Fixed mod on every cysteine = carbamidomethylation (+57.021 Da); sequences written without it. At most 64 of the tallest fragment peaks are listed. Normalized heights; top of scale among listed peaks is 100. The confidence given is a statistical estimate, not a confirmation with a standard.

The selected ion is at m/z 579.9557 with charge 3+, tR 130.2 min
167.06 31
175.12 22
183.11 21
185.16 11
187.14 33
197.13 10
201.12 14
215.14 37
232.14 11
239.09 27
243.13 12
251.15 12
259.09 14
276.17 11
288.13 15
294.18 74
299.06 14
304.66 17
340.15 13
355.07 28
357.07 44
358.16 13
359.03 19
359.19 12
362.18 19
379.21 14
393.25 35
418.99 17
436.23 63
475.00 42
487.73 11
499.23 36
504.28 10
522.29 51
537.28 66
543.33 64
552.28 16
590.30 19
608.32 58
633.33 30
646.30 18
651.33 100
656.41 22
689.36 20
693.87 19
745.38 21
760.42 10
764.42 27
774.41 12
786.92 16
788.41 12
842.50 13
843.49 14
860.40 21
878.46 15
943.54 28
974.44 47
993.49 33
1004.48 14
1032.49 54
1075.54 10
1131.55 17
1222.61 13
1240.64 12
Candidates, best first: {"M(ox)TLHFVDNLEEVFK": 0.98}
PTMs: oxidation on M1; Calculated monoisotopic mass: 1736.8444 Da; Matched intensity: 37%; Backbone bonds with an ion: 9 of 13; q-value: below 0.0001; Measured neutral mass: 1736.845 Da; Order not fixed by the main ion series: M1-H4, F13-K14
Interpreted peaks: [(294.18, "y2"), (393.25, "y3"), (197.13, "y3++"), (522.29, "y4"), (651.33, "y5"), (764.42, "y6"), (878.46, "y7"), (993.49, "y8"), (499.23, "b4"), (646.30, "b5"), (745.38, "b6"), (860.40, "b7"), (974.44, "b8"), (487.73, "b8++"), (276.17, "y2-H2O"), (504.28, "y4-H2O"), (633.33, "y5-H2O"), (1075.54, "y9-NH3"), (1222.61, "y10-NH3"), (340.15, "EEV-H2O internal"), (358.16, "EEV internal")]

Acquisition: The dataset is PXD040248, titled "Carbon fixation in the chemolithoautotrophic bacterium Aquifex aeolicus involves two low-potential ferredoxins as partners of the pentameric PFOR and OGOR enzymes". The sample derives from Aquifex aeolicus. The sample: strain: VF5; material: cells; medium: SME mineral medium with H2/CO2 and thiosulfate; time: late exponential phase; extract: soluble fraction. Cleavage enzyme: trypsin. Instrument and fragmentation method: Q Exactive, HCD.